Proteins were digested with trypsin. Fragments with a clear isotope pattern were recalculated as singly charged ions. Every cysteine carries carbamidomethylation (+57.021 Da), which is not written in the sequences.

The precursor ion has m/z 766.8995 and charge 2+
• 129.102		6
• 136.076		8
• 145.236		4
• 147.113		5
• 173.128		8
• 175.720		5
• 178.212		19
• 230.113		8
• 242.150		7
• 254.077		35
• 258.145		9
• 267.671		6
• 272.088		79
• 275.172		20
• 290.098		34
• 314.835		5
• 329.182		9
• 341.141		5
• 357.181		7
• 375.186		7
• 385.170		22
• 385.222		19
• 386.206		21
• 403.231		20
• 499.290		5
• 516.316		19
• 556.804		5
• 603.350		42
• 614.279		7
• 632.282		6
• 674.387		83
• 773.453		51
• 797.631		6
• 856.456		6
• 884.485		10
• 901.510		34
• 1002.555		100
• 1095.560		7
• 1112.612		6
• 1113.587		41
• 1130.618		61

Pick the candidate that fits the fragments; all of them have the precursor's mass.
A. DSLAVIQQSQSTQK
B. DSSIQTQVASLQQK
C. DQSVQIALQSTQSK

Option B. Matches (b and y ions) = 2 for A, 12 for B and 1 for C.

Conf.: 99%
Annotated peaks: y(1) = 147.113; y(2) = 275.172; y(3) = 403.231; y(4) = 516.316; y(5) = 603.350; y(6) = 674.387; y(7) = 773.453; y(8) = 901.510; y(9) = 1002.555; y(10) = 1130.618; b(3) = 290.098; b(6) = 632.282; y(1)-H2O = 129.102; y(2)-NH3 = 258.145; y(3)-H2O = 385.222; y(3)-NH3 = 386.206; y(4)-NH3 = 499.290; y(8)-NH3 = 884.485; y(10)-H2O = 1112.612; y(10)-NH3 = 1113.587; y(10)-H2O^2 = 556.804; b(3)-H2O = 272.088; b(4)-H2O = 385.170; b(6)-H2O = 614.279; internal QT = 230.113; internal IQ = 242.150; internal SIQ = 329.182